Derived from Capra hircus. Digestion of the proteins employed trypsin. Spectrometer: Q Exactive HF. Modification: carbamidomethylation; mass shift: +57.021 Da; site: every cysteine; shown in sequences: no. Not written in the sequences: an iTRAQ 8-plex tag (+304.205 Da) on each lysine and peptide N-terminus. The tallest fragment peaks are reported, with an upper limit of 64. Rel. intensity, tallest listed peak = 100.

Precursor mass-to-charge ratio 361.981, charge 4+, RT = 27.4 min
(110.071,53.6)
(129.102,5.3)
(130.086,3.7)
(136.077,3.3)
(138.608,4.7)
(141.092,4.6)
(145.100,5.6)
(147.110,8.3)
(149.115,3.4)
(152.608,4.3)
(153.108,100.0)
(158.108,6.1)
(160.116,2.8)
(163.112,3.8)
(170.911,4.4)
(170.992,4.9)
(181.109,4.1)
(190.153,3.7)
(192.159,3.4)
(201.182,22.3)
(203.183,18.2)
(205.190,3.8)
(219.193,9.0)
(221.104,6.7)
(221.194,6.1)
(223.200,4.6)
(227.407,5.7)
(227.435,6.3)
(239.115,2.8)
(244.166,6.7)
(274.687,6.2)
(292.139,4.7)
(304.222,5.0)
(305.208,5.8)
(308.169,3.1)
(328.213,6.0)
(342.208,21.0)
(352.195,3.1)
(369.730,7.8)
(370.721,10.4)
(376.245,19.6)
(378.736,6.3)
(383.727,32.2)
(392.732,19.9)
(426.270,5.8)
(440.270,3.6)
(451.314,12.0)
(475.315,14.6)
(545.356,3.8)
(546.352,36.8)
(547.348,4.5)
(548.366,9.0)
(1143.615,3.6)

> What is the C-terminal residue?
Lysine [K].

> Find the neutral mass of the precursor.
Evaluating 4 × (m/z − 1.00728) gives 1443.895 Da.

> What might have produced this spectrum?
AVAHTLPK, confident

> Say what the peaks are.
110.071 is imm(H), 274.687 is y2++, 305.208 is tag ion, 308.169 is VAH internal, 342.208 is b4++, 352.195 is HTL internal, 376.245 is b1, 383.727 is b5-H2O++, 392.732 is b5++, 440.270 is b6-H2O++, 451.314 is y1, 475.315 is b2, 546.352 is b3, 548.366 is y2

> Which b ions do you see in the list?
b1, b2, b3, b4 and b5.

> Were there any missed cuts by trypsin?
None were missed.

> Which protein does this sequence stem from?
Pogo transposable element with ZNF domain (A0A8C2QS97), residues 1035 to 1042 (shared; other genes: 1).